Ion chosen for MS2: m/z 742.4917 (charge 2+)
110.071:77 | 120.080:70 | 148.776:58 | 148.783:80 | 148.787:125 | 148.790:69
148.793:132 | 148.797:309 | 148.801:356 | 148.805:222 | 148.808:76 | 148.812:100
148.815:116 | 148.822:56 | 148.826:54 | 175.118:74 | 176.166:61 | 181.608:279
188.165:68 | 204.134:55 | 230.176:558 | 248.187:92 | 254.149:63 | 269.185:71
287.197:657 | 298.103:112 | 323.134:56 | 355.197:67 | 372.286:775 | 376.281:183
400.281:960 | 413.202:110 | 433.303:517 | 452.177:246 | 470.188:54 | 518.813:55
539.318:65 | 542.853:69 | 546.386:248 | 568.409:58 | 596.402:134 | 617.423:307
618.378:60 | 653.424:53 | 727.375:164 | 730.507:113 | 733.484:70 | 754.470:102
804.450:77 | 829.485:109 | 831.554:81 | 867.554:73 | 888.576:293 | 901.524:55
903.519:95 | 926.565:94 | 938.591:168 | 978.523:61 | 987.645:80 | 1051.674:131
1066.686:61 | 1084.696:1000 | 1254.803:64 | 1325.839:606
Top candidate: (tmt)-GIPVGTLAIGK(tmt)
Assignment confidence: 99%
Chemical formula: C63[13C]8H124N14[15N]2O17 | Error: +10.0 ppm | Intensity explained: 55% | From protein: N5-carboxyaminoimidazole ribonucleotide mutase (purE, P0AG19) | Location: 113-123 | Residues the ladder does not order: none
Explained peaks:
110.071:77 (none) | 120.080:70 (none) | 148.776:58 (none) | 148.783:80 (none) | 148.787:125 (none) | 148.790:69 (none)
148.793:132 (none) | 148.797:309 (none) | 148.801:356 (none) | 148.805:222 (none) | 148.808:76 (none) | 148.812:100 (none)
148.815:116 (none) | 148.822:56 (none) | 148.826:54 (none) | 175.118:74 (none) | 176.166:61 (none) | 181.608:279 (none)
188.165:68 (none) | 204.134:55 (none) | 230.176:558 (none) | 248.187:92 (none) | 254.149:63 (PVG internal) | 269.185:71 (none)
287.197:657 (b1) | 298.103:112 (none) | 323.134:56 (none) | 355.197:67 (PVGT internal) | 372.286:775 (a2) | 376.281:183 (y1)
400.281:960 (b2) | 413.202:110 (none) | 433.303:517 (y2) | 452.177:246 (none) | 470.188:54 (none) | 518.813:55 (none)
539.318:65 (PVGTLA internal) | 542.853:69 (y9^2) | 546.386:248 (y3) | 568.409:58 (a4) | 596.402:134 (b4) | 617.423:307 (y4)
618.378:60 (none) | 653.424:53 (b5) | 727.375:164 (none) | 730.507:113 (y5) | 733.484:70 (prec-18^2) | 754.470:102 (b6)
804.450:77 (none) | 829.485:109 (none) | 831.554:81 (y6) | 867.554:73 (b7) | 888.576:293 (y7) | 901.524:55 (none)
903.519:95 (none) | 926.565:94 (none) | 938.591:168 (b8) | 978.523:61 (none) | 987.645:80 (y8) | 1051.674:131 (b9)
1066.686:61 (y9-18) | 1084.696:1000 (y9) | 1254.803:64 (none) | 1325.839:606 (none)

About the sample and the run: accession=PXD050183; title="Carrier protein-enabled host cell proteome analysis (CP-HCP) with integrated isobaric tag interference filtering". The sample was obtained from Escherichia coli. Conditions of this sample: strain: DH5-alpha; material: cell lysate digest; medium: LB broth. The digesting enzyme was trypsin. Note that the data were acquired on Orbitrap Fusion with HCD fragmentation.